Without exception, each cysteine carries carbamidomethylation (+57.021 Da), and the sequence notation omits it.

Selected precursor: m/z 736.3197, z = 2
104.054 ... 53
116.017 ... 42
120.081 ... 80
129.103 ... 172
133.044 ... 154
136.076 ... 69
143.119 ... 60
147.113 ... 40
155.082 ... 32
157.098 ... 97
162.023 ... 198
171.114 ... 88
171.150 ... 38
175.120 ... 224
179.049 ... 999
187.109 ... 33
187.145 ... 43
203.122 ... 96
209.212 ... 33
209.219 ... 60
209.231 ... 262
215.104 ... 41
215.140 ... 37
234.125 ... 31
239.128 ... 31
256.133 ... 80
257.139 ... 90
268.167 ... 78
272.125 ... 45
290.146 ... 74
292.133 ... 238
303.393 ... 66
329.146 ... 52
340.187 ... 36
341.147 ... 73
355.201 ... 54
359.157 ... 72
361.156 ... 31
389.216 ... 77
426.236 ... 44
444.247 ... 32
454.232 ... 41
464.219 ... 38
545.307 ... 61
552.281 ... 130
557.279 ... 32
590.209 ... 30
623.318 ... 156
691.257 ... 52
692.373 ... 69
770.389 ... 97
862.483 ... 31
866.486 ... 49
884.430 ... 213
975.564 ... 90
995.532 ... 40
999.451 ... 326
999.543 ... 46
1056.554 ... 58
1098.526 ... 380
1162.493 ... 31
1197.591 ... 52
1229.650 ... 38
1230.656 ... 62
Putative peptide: GVDSISCTGMATIC
Reliability: high
Other candidates: none in contention
Monoisotopic mass: 1470.6153 Da
Precursor error: +6.5 ppm
Protein: Aconitate hydratase, mitochondrial (mAcon1, Q9VIE8)
Location: 278-291
Order taken from the database: G1-V2, I5-M10, A11-T12
What each peak is: 179.049 = y(1), 292.133 = y(2), 464.219 = y(4), 157.098 = b(2), 272.125 = b(3), 359.157 = b(4), 341.147 = b(4)-H2O, 454.232 = b(5)-H2O, 1162.493 = b(12)-H2O, 129.103 = a(2), 361.156 = internal ISC, 104.054 = imm M, 133.044 = imm C(cam)

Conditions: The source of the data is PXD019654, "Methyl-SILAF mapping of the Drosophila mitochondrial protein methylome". The sample analysed here came from Drosophila melanogaster. Protein cleavage by trypsin. Precursor fragmentation: HCD.